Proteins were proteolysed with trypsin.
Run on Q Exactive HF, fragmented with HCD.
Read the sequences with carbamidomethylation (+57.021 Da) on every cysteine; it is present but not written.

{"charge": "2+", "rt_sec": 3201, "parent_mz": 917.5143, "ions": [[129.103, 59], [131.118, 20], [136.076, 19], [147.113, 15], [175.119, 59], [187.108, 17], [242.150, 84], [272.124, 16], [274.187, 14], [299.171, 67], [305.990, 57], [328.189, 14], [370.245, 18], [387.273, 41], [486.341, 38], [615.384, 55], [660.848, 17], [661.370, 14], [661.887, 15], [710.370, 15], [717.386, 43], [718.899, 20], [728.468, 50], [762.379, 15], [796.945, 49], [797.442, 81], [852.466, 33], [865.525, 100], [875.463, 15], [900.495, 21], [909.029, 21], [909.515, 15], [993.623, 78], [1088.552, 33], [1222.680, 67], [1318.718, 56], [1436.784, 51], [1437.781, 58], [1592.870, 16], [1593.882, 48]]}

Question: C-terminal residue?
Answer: Arginine, R.

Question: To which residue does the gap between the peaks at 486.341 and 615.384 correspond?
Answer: The residue mass of glutamate (E) is 129.043, which matches the gap of 129.043.

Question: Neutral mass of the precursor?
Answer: Multiplying (m/z − 1.00728) by 2 gives a neutral mass of 1833.014 Da.

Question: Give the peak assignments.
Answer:
175.12	y1+
242.15	b2+
272.12	int(GVD)
274.19	y2+
299.17	b3+
370.25	y3-NH3+
387.27	y3+
486.34	y4+
615.38	y5+
718.90	y12++
728.47	y6+
796.95	y14++
797.44	y14++ iso1
852.47	y15-NH3++
865.53	y7+
993.62	y8+
1088.55	b10-H2O+
1222.68	y10+
1436.78	y12+
1437.78	y12+ iso1
1592.87	y14+

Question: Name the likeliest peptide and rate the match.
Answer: LQGVDVNDKHIEVIVR (0.99)